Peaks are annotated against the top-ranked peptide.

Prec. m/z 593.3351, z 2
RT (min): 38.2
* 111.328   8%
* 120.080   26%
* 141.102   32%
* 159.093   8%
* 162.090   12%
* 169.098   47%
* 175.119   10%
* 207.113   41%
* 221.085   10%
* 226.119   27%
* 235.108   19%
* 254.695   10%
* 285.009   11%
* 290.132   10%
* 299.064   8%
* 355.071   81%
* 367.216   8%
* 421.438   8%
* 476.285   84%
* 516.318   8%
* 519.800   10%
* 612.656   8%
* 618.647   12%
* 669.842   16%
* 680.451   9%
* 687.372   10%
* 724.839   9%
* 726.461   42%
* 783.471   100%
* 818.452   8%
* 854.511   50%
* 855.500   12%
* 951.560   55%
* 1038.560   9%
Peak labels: 120.08 (imm. F), 141.10 (int PA-CO), 169.10 (int PA), 175.12 (y1), 207.11 (a2), 226.12 (int PAG), 235.11 (b2), 476.29 (y9++), 516.32 (y4), 519.80 (y10++), 783.47 (y7), 854.51 (y8), 951.56 (y9)
Sequences that fit:
- FSPAGPILS[Formyl]IR (very likely, 85%)
- none of these (long shot, 15%)
Calculated monoisotopic mass: 1184.6554 Da; Share of listed intensity explained: 62%; Bonds covered: 6 of 10; Order not fixed by the main ion series: G5-I7, L8-I10

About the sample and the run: Sample organism: Homo sapiens. Proteins were cut into peptides with trypsin. Instrument = Q Exactive; fragmentation = HCD.